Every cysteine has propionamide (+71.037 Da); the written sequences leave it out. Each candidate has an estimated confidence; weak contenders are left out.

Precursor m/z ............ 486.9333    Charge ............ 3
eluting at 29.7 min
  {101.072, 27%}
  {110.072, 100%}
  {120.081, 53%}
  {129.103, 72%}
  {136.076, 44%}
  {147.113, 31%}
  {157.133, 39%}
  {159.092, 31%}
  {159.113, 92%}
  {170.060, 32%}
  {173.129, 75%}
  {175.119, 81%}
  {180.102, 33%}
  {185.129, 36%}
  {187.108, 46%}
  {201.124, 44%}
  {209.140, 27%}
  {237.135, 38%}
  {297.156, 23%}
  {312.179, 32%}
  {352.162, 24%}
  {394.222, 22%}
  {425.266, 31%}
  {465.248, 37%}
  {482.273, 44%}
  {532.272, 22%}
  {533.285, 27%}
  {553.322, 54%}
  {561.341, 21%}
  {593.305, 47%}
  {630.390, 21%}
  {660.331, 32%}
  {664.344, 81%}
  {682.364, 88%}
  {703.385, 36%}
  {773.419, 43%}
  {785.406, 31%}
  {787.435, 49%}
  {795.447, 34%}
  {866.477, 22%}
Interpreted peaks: y1 175.119 | y2 312.179 | y3 425.266 | y4 553.322 | y5 682.364 | y6 795.447 | y7 866.477 | b2 237.135 | b3 352.162 | b4 465.248 | b5 593.305 | b5^2+ 297.156 | b6 664.344 | a2 209.140 | int. AL-CO 157.133 | int. AL 185.129 | Imm-Q 101.072 | Imm-H 110.072
Candidates:
1. HVDLQALEQIHR | 99%
Share of listed intensity explained: 48% | Cleavages seen: 10 of 11 | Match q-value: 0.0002 | Precursor neutral mass: 1457.778 Da | Residues whose order the peaks leave open: H1-V2

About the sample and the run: The proteins had been digested by trypsin. Instrument for these spectra: Q Exactive.